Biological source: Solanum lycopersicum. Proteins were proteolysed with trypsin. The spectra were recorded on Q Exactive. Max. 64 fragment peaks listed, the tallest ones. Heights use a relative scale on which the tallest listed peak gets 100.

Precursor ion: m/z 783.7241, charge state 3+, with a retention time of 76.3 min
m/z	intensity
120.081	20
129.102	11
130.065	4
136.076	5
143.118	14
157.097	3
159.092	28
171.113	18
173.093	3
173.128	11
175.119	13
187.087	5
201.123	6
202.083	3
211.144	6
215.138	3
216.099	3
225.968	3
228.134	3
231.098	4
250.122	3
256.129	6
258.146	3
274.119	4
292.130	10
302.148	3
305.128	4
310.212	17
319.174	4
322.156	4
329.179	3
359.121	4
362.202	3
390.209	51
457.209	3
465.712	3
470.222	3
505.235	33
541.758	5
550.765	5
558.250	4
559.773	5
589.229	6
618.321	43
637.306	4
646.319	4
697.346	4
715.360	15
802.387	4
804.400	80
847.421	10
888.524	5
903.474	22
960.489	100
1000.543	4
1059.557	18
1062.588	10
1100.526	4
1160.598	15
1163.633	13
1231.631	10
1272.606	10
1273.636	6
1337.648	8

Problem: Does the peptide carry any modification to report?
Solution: The answer is no.

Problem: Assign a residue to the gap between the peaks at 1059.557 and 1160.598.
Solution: The spacing comes out at 101.041. That corresponds to threonine (T), residue mass 101.048.

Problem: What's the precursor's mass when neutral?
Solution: The calculation (m/z − 1.00728) × 3 returns 2348.150 Da.

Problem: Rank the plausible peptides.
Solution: VATESNLSSQTATVGVWIDAGSR [0.99]

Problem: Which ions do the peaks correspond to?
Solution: int VG-CO 129.102 | a(2) 143.118 | int VG 157.097 | immonium W 159.092 | b(2) 171.113 | int AT 173.093 | int LS-CO 173.128 | y(1) 175.119 | int LS 201.123 | int SN 202.083 | int SQ 216.099 | int NL 228.134 | int TE 231.098 | int TVG 258.146 | y(3)-NH3 302.148 | y(3) 319.174 | int ATVG 329.179 | y(4) 390.209 | b(5)-H2O 470.222 | y(5) 505.235 | y(6) 618.321 | b(7)-H2O 697.346 | b(7) 715.360 | b(8) 802.387 | y(7) 804.400 | y(8) 903.474 | y(9) 960.489 | y(10) 1059.557 | b(11)-H2O 1100.526 | y(11) 1160.598 | y(12) 1231.631 | b(13)-H2O 1272.606

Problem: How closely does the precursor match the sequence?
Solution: m/z (calc) = 783.7275; error = -4.4 ppm.

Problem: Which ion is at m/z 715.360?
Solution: Peak m/z 715.360 -> b(7): the first 7 residues (VATESNL), charge 1+.